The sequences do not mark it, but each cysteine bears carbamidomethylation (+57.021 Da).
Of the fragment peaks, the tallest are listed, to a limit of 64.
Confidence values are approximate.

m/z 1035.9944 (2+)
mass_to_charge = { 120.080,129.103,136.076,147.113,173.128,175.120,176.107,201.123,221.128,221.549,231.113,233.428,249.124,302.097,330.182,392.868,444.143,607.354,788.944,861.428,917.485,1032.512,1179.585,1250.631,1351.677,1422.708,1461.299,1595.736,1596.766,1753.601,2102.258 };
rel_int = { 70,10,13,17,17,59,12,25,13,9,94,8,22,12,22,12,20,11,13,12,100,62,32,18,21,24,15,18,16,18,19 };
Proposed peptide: FTVEGDATAFDYFVAYVR
Reliability: 99%
Runners-up: -
PTMs: none
Molecular formula: C98H135N21O29
Monoisotopic mass: 2069.9735 Da
Precursor error: +0.4 ppm
Matched intensity: 75%
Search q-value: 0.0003
Interpreted peaks: 120.08 [immonium F] | 136.08 [immonium Y] | 173.13 [int. TV-CO] | 175.12 [y1] | 201.12 [int. TV] | 221.13 [a2] | 231.11 [b2-H2O] | 249.12 [b2] | 302.10 [int. EGD] | 330.18 [b3-H2O] | 607.35 [y5] | 917.49 [y7] | 1032.51 [y8] | 1179.59 [y9] | 1250.63 [y10] | 1351.68 [y11] | 1422.71 [y12]

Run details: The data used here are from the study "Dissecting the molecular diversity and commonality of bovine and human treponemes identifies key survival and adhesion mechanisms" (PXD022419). Recorded for this sample: material: cell pellet. Digest: trypsin. Tandem mass spectra were obtained on Q Exactive.